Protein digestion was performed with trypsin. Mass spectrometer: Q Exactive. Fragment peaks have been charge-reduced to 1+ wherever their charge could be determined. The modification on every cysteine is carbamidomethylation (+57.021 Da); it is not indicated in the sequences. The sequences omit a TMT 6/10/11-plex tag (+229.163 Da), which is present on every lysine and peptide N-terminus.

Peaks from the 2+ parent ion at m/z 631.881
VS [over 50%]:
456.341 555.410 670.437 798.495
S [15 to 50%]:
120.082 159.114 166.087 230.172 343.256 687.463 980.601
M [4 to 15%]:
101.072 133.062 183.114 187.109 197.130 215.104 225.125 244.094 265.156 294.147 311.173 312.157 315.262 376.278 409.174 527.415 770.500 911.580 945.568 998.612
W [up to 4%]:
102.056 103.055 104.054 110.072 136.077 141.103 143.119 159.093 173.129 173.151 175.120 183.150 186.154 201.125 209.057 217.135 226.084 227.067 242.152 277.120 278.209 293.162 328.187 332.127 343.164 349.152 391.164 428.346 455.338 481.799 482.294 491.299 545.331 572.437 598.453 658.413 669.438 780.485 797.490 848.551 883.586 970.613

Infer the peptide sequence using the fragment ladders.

Precursor at m/z 631.881 and 2+, hence neutral mass 1261.747 Da.

The b series is read from the N-terminus and starts from a proton (1.007):
b1 343.256: +342.249 = L/I with the terminal +229.16
b2 456.341: +113.085 = L/I
b3 555.410: +99.069 = V
b4 670.437: +115.027 = D
b5 798.495: +128.058 = Q
b6 911.580: +113.085 = L/I
b7 998.612: +87.032 = S
MH+ minus water minus the last b ion: 246.13 = a gap consistent with F + V

What the steps support is LLVDQLS[gap 246.13]; they leave the rest open. L = Leu or Ile.

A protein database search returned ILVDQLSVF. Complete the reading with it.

246.13: VF, 246.137 by calculation
Its calculated mass is 1261.748 Da, and the precursor gives 1261.747.

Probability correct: 0.99
Fragment annotation:
101.072 → imm(Q)
120.082 → imm(F)
159.114 → internal SV-CO
166.087 → y1
173.129 → internal LS-CO
183.114 → internal LS-H2O
187.109 → internal SV
201.125 → internal LS
215.104 → internal VD
230.172 → whole tag
242.152 → internal QL
244.094 → internal DQ
265.156 → y2
315.262 → a1
328.187 → internal LVD
343.164 → internal VDQ
343.256 → b1
428.346 → a2
456.341 → b2
527.415 → a3
555.410 → b3
670.437 → b4
770.500 → a5
780.485 → b5-H2O
798.495 → b5
883.586 → a6
911.580 → b6
970.613 → a7
980.601 → b7-H2O
998.612 → b7